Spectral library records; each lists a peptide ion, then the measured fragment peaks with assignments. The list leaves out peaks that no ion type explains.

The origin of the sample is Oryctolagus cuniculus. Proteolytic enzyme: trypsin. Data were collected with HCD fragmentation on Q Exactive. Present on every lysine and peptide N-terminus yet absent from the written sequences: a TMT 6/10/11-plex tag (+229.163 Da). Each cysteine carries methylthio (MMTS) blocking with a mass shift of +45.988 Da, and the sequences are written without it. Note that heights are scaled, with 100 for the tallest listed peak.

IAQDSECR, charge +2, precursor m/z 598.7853
- 230.170,100 (cleaved tag)
- 324.116,66 (y2)
- 540.190,53 (y4)
- 175.119,41 (y1)
- 657.376,40 (b4)
- 343.254,32 (b1)
- 315.259,31 (a1)
- 414.292,24 (b2)
- 854.316,23 (y7)
- 158.092,23 (y1-NH3)
- 307.089,15 (y2-NH3)
- 112.087,14 (immonium R-NH3)
- 744.405,13 (b5)
- 845.456,13 (a6)
- 102.055,10 (immonium E)
- 315.130,10 (int(AQD))
- 542.350,9 (b3)
- 873.449,9 (b6)
- 200.103,8 (int(AQ))
- 402.161,7 (int(AQDS))
Conf.: almost certain, 99%